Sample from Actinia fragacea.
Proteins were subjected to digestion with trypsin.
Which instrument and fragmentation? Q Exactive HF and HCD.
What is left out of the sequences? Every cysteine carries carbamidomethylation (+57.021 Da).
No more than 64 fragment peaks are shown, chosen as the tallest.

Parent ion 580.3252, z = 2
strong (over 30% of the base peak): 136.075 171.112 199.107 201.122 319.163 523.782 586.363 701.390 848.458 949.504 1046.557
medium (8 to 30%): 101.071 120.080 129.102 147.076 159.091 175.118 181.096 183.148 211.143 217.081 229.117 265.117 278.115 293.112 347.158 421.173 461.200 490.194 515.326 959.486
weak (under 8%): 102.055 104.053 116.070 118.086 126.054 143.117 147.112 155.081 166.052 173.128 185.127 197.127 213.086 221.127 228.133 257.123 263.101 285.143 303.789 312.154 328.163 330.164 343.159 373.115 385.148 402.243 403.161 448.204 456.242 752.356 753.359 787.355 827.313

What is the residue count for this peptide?
10 residues in total.

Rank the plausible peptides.
- IPTFDALNLR, probability 0.99

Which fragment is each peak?
175.118 [y_1], 402.243 [y_3], 515.326 [y_4], 586.363 [y_5], 701.390 [y_6], 848.458 [y_7], 949.504 [y_8], 1046.557 [y_9], 523.782 [y_9²⁺], 211.143 [b_2], 183.148 [a_2], 171.112 [int PT-CO], 181.096 [int PT-H2O], 185.127 [int AL], 199.107 [int PT], 228.133 [int LN], 263.101 [int FD], 461.200 [int PTFD], 120.080 [F immonium]